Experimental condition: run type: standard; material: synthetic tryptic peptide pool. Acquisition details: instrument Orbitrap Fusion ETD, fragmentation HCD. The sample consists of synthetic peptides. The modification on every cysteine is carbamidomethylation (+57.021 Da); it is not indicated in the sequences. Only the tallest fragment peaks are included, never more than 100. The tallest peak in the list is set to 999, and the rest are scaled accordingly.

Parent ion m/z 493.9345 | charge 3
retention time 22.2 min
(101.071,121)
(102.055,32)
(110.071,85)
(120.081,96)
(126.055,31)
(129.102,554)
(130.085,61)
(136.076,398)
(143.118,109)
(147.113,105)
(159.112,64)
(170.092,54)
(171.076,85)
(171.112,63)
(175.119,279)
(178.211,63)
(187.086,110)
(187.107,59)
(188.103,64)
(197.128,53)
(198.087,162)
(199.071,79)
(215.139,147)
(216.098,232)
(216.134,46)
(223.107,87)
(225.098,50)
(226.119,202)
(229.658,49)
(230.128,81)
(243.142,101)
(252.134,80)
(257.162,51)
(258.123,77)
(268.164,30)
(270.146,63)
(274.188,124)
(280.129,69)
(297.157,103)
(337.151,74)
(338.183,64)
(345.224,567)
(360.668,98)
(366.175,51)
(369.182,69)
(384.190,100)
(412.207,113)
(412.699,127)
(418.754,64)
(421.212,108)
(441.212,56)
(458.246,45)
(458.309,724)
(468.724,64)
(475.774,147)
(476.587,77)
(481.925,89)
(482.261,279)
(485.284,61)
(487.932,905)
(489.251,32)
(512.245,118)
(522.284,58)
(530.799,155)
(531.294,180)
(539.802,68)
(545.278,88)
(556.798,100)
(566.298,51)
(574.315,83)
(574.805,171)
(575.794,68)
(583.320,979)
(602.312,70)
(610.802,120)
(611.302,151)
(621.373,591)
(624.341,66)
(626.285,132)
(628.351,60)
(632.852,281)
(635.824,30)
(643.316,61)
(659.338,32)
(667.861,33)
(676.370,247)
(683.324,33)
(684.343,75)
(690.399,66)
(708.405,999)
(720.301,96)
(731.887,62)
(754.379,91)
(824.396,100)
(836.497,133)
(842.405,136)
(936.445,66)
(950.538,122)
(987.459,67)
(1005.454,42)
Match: QSVSQNKSYLAVR
Confidence: very strong, 99%
Other possibilities: none found
Precursor error: -1.7 ppm
Intensity explained: 66%
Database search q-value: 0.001
Neutral mass: 1478.782 Da
Cleavage: one end was not made by the enzyme
Fragment matches:
101.071 a1
136.076 imm(Y)
143.118 AV-28 internal
159.112 SV-28 internal
171.112 AV internal
175.119 y1
187.107 SV internal
188.103 a2
198.087 b2-18
199.071 b2-17
216.098 b2
216.134 KS internal
229.658 y4^2
243.142 NK internal
257.162 y2-17
274.188 y2
297.157 b3-18
345.224 y3
384.190 b4-18
418.754 y7^2
421.212 b8-18^2
458.309 y4
475.774 y8^2
487.932 precursor-18^3
512.245 b5-18
530.799 y9-18^2
531.294 y9-17^2
539.802 y9^2
574.315 y10-18^2
574.805 y10-17^2
583.320 y10^2
621.373 y5
624.341 y11-17^2
626.285 b6-18
632.852 y11^2
667.861 y12-17^2
676.370 y12^2
690.399 y6-18
708.405 y6
754.379 b7-18
836.497 y7
842.405 b8-17
950.538 y8
1005.454 b9-17